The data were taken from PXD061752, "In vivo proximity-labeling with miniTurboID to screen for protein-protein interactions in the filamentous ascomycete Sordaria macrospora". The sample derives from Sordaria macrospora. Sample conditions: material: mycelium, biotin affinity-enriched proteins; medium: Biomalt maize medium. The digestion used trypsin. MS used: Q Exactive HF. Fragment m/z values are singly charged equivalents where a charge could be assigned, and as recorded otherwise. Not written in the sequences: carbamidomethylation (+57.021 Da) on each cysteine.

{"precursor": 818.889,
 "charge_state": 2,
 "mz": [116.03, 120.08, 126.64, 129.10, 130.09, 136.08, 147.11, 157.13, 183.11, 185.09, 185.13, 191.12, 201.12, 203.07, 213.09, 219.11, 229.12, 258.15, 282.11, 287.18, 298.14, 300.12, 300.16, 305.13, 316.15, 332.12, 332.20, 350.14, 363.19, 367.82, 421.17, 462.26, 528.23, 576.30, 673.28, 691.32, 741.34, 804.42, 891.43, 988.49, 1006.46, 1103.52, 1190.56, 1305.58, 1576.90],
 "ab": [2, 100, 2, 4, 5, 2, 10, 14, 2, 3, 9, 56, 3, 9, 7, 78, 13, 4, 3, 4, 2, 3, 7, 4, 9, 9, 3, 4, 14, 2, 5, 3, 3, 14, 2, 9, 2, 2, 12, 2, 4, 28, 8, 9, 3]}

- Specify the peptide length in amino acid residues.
  A total of 15 residues.

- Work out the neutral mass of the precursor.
  Evaluating 2 × (m/z − 1.00728) gives 1635.763 Da.

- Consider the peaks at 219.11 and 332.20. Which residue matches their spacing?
  The two peaks differ by 113.09; this matches leucine or isoleucine (L/I), residue mass 113.08.

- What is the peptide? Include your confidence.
  #1 FAIDSPDSLDNVSEK | 99%

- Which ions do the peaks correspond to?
  147.11 -> y1 | 363.19 -> y3 | 462.26 -> y4 | 576.30 -> y5 | 691.32 -> y6 | 804.42 -> y7 | 891.43 -> y8 | 1006.46 -> y9 | 1103.52 -> y10 | 1190.56 -> y11 | 1305.58 -> y12 | 219.11 -> b2 | 332.20 -> b3 | 129.10 -> y1-H2O | 130.09 -> y1-NH3 | 258.15 -> y2-H2O | 191.12 -> a2 | 157.13 -> int. AI-CO | 183.11 -> int. SL-H2O | 185.09 -> int. SP | 185.13 -> int. AI | 201.12 -> int. SL | 203.07 -> int. DS | 213.09 -> int. PD | 229.12 -> int. ID | 282.11 -> int. DSP-H2O | 298.14 -> int. IDS-H2O | 300.12 -> int. DSP | 300.16 -> int. AID | 316.15 -> int. IDS | 528.23 -> int. PDSLD | 120.08 -> imm F